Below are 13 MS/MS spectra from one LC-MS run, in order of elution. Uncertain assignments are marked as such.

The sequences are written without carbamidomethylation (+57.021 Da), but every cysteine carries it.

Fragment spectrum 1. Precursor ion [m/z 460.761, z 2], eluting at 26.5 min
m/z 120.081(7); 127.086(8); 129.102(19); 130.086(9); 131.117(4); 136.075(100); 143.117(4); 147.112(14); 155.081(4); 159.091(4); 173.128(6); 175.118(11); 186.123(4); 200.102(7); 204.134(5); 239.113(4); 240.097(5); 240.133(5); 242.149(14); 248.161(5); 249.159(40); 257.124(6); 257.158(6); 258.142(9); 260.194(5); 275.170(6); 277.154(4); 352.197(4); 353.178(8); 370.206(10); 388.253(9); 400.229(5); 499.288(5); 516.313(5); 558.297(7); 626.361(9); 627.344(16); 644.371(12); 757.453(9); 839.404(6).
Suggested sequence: EKFQQLK
Assignment confidence: fairly confident
Molecular formula: C42H69N11O12
Matched intensity: 20%
Protein: Vesicle transport protein SEC20 (Bnip1, Q6QD59)
Location: 49-55
Species: Mus musculus
Peak annotations:
m/z 120.081(7) imm. F; 127.086(8) none; 129.102(19) y1-H2O; 130.086(9) y1-NH3; 131.117(4) none; 136.075(100) none; 143.117(4) none; 147.112(14) y1; 155.081(4) none; 159.091(4) none; 173.128(6) none; 175.118(11) none; 186.123(4) none; 200.102(7) none; 204.134(5) none; 239.113(4) none; 240.097(5) none; 240.133(5) b2-H2O; 242.149(14) none; 248.161(5) none; 249.159(40) none; 257.124(6) none; 257.158(6) none; 258.142(9) b2; 260.194(5) y2; 275.170(6) none; 277.154(4) none; 352.197(4) none; 353.178(8) none; 370.206(10) none; 388.253(9) y3; 400.229(5) none; 499.288(5) y4-NH3; 516.313(5) y4; 558.297(7) none; 626.361(9) none; 627.344(16) none; 644.371(12) none; 757.453(9) none; 839.404(6) none.

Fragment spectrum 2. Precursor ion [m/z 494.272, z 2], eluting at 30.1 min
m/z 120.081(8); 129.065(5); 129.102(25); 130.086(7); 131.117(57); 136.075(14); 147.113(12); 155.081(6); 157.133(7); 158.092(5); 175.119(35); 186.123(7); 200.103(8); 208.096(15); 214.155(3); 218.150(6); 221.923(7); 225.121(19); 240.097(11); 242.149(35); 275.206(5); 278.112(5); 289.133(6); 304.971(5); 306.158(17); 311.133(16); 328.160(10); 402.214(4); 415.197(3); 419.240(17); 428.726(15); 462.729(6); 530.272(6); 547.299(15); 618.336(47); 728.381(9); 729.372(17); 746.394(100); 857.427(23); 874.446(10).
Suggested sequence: LQQAQLMR
Assignment confidence: confident
Molecular formula: C41H74N14O12S
Matched intensity: 60%
Peak annotations:
m/z 120.081(8) none; 129.065(5) none; 129.102(25) none; 130.086(7) none; 131.117(57) none; 136.075(14) none; 147.113(12) none; 155.081(6) none; 157.133(7) none; 158.092(5) y1-NH3; 175.119(35) y1; 186.123(7) none; 200.103(8) int. QA; 208.096(15) none; 214.155(3) a2; 218.150(6) none; 221.923(7) none; 225.121(19) b2-NH3; 240.097(11) none; 242.149(35) b2; 275.206(5) none; 278.112(5) none; 289.133(6) y2-NH3; 304.971(5) none; 306.158(17) y2; 311.133(16) none; 328.160(10) int. QQA; 402.214(4) y3-NH3; 415.197(3) none; 419.240(17) y3; 428.726(15) none; 462.729(6) none; 530.272(6) y4-NH3; 547.299(15) y4; 618.336(47) y5; 728.381(9) none; 729.372(17) y6-NH3; 746.394(100) y6; 857.427(23) y7-NH3; 874.446(10) y7.

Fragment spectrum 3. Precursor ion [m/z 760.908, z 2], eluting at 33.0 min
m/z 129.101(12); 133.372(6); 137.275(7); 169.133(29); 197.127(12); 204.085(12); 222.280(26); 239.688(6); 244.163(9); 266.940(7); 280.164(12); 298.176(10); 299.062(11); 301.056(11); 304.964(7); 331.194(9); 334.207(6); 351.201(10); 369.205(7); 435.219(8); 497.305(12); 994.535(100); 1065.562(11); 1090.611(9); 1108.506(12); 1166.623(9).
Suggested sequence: ASPVTAPSSGLHAAVR
Assignment confidence: tentative
Peak annotations:
m/z 129.101(12) none; 133.372(6) none; 137.275(7) none; 169.133(29) none; 197.127(12) none; 204.085(12) none; 222.280(26) none; 239.688(6) none; 244.163(9) none; 266.940(7) none; 280.164(12) int. PVT-H2O; 298.176(10) int. PVT; 299.062(11) none; 301.056(11) none; 304.964(7) none; 331.194(9) none; 334.207(6) none; 351.201(10) none; 369.205(7) none; 435.219(8) none; 497.305(12) none; 994.535(100) y10; 1065.562(11) y11; 1090.611(9) none; 1108.506(12) none; 1166.623(9) y12.

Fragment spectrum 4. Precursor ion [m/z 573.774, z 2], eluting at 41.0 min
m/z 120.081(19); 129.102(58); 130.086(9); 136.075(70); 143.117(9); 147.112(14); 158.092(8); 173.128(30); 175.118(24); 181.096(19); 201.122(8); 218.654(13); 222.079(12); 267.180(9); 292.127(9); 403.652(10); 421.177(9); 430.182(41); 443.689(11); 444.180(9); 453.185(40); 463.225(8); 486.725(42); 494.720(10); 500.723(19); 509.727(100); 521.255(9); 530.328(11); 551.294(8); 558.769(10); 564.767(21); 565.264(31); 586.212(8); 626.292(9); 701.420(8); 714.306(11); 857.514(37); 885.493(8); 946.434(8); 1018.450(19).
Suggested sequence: not identified

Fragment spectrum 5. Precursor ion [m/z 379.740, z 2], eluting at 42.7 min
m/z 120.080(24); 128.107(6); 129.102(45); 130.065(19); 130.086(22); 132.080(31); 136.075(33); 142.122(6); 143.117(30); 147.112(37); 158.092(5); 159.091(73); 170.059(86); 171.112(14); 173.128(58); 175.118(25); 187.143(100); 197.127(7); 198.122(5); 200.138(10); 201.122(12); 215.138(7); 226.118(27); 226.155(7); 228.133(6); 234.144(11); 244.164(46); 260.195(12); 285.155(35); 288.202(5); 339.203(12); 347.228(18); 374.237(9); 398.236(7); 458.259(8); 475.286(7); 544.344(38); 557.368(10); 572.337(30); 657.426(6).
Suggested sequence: TLGINIK
Assignment confidence: fairly confident
Molecular formula: C34H63N9O10
Matched intensity: 39%
Protein: Nesprin-2 (Syne2, Q6ZWQ0)
Location: 1373-1379
Species: Mus musculus
Peak annotations:
m/z 120.080(24) none; 128.107(6) none; 129.102(45) y1-H2O; 130.065(19) none; 130.086(22) y1-NH3; 132.080(31) none; 136.075(33) none; 142.122(6) none; 143.117(30) none; 147.112(37) y1; 158.092(5) none; 159.091(73) none; 170.059(86) none; 171.112(14) none; 173.128(58) none; 175.118(25) none; 187.143(100) a2; 197.127(7) b2-H2O; 198.122(5) none; 200.138(10) none; 201.122(12) none; 215.138(7) b2; 226.118(27) none; 226.155(7) none; 228.133(6) none; 234.144(11) none; 244.164(46) y4^2; 260.195(12) y2; 285.155(35) int. GIN; 288.202(5) none; 339.203(12) none; 347.228(18) none; 374.237(9) y3; 398.236(7) int. LGIN; 458.259(8) none; 475.286(7) none; 544.344(38) y5; 557.368(10) none; 572.337(30) none; 657.426(6) y6.

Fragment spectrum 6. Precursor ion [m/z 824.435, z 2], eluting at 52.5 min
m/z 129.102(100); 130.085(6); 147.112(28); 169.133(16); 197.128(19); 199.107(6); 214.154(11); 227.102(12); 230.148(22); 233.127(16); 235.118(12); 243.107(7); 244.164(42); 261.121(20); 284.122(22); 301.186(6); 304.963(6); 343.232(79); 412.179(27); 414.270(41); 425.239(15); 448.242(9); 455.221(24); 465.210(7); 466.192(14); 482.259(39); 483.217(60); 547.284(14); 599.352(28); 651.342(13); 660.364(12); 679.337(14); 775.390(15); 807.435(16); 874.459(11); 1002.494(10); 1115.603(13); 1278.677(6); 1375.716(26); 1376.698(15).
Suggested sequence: unknown

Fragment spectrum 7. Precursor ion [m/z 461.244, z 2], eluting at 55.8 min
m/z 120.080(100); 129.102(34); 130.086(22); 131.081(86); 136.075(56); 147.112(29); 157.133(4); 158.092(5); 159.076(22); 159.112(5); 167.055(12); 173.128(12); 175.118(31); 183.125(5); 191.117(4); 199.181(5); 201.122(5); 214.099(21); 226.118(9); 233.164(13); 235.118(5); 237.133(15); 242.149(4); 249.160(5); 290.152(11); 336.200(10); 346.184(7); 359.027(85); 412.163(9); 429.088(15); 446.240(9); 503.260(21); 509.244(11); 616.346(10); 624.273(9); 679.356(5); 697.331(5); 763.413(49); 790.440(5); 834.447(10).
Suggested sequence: no peptide assigned

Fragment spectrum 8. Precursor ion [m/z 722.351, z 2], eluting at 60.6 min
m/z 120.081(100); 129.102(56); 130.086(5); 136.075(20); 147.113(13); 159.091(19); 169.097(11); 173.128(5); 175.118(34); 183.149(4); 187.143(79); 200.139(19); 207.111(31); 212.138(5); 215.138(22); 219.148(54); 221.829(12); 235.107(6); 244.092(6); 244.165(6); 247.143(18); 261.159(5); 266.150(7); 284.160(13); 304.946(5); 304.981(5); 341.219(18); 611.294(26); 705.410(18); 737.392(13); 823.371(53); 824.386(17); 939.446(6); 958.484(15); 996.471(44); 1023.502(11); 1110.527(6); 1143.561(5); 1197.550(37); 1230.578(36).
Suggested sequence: unknown

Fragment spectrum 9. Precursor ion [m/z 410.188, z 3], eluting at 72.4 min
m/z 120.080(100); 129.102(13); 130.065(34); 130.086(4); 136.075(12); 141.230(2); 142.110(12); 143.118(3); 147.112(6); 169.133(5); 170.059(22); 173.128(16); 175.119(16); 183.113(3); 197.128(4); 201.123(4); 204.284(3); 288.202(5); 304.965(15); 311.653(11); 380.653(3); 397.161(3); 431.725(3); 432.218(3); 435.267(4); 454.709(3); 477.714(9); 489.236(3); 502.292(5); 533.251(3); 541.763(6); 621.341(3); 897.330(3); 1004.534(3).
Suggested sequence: no peptide assigned

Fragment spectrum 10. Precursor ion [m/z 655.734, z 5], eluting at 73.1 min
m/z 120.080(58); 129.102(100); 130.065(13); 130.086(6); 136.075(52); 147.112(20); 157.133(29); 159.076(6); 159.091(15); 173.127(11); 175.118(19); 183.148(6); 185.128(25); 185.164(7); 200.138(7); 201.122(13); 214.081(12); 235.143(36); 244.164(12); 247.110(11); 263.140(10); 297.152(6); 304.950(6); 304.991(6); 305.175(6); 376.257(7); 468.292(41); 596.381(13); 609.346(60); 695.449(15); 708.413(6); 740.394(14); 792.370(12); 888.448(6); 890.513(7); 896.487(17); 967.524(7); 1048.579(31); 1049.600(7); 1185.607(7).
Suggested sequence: unknown

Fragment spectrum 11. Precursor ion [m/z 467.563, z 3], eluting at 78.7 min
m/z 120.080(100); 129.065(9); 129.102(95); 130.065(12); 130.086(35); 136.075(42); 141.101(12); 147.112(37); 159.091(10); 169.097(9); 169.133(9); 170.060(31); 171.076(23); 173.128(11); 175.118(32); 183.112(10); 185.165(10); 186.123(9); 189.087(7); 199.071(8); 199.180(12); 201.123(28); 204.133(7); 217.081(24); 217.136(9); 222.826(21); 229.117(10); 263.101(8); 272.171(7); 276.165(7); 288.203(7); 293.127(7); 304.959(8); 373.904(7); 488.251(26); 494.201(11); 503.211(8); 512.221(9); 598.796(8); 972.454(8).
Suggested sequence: no peptide assigned

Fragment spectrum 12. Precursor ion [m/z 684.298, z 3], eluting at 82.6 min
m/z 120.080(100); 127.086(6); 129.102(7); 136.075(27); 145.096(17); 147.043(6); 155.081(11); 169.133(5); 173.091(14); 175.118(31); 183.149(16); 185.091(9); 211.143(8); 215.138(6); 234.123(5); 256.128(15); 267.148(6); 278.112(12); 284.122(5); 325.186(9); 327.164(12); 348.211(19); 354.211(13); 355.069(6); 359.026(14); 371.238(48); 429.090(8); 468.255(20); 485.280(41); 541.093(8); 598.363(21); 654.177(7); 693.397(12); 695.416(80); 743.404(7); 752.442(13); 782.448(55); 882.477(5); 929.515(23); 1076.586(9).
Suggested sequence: not identified

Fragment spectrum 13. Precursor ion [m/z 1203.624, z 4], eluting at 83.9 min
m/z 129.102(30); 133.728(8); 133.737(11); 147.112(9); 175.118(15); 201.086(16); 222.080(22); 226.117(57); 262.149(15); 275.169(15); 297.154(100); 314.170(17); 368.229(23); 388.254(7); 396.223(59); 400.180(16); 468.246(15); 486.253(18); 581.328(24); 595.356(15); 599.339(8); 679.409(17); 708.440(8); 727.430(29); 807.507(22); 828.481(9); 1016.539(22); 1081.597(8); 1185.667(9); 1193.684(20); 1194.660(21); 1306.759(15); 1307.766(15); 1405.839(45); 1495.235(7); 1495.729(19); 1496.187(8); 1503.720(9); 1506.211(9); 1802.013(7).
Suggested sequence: no reliable match

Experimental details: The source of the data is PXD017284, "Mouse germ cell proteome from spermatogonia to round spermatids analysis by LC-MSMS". Species of origin: Mus musculus. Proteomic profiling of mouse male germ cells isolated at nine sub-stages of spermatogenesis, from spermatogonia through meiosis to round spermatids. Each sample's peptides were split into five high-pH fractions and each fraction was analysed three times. Sample details: material: male germ cells; fraction: fraction 4. Protein cleavage by trypsin. Note that the data were acquired on Q Exactive HF with HCD fragmentation.